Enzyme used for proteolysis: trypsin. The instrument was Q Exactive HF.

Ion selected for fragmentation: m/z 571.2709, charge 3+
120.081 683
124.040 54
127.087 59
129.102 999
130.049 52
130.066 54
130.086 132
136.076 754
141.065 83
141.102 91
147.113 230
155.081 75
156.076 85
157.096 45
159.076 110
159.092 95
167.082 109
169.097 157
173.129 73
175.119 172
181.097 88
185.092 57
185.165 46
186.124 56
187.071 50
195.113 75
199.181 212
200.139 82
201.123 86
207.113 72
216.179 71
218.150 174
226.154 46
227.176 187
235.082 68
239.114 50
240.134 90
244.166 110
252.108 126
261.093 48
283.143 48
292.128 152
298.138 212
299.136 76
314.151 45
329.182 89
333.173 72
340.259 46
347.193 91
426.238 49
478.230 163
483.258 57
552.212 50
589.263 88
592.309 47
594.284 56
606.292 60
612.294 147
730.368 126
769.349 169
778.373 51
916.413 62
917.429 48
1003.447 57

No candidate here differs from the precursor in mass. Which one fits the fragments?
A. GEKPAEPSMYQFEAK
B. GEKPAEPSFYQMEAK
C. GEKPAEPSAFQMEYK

B
Matched b and y ions by option: 8 for A, 11 for B and 6 for C.

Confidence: firm
Peak assignments:
  120.081 imm(F)
  129.102 y1-H2O+
  130.086 y1-NH3+
  136.076 imm(Y)
  141.102 internal-PA-CO
  147.113 y1+
  157.096 internal-PS-CO
  159.076 a2+
  167.082 internal-PS-H2O
  169.097 internal-PA
  185.092 internal-PS
  187.071 b2+
  200.139 y2-H2O+
  201.123 y2-NH3+
  218.150 y2+
  226.154 internal-KP
  292.128 internal-YQ
  298.138 b3-NH3+
  329.182 y3-H2O+
  347.193 y3+
  478.230 y4+
  483.258 b5+
  552.212 internal-YQME
  589.263 y5-NH3+
  594.284 b6-H2O+
  606.292 y5+
  612.294 b6+
  769.349 y6+
  778.373 b8-H2O+
  916.413 y7+
  1003.447 y8+